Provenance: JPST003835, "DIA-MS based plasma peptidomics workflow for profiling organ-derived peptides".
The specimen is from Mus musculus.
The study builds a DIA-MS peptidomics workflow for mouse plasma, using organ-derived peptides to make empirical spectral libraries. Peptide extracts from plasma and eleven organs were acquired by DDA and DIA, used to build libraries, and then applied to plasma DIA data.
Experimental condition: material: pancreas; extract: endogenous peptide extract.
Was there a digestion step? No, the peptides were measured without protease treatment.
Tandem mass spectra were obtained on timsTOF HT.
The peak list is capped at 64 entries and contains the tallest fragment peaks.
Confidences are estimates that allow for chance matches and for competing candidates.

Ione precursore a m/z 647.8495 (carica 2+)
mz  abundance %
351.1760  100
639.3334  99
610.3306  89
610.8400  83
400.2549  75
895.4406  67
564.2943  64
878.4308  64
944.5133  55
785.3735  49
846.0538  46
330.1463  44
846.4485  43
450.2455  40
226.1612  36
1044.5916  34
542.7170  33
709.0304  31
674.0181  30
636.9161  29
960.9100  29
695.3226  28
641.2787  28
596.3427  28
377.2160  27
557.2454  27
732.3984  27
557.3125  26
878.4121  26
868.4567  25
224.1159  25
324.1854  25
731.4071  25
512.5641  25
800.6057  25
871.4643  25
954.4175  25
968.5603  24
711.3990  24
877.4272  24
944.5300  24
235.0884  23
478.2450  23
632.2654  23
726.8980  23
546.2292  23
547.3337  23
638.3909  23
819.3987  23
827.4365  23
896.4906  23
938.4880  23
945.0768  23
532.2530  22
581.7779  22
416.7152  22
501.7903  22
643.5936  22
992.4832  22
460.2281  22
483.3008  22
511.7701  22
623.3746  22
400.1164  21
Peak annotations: a2 (224.12), b3 (351.18), y4 (400.25), b4 (450.25), b5 (564.29), b11²⁺ (610.33), p-NH3²⁺ (639.33), y7 (731.41), y8-H2O (827.44), b8-H2O (877.43), b8-NH3 (878.41), b8 (895.44), y9 (944.51), b9 (992.48)
Sequence: NHVVNPSFPKVG
Estimated confidence: very high, 99%
Mods: none | Calculated mass: 1293.6830 Da | Error: +1.1 ppm | Explained intensity: 34% | From protein: Inactive pancreatic lipase-related protein 1 (Pnliprp1, Q5BKQ4) | Position in protein: 422-433 | Species: Mus musculus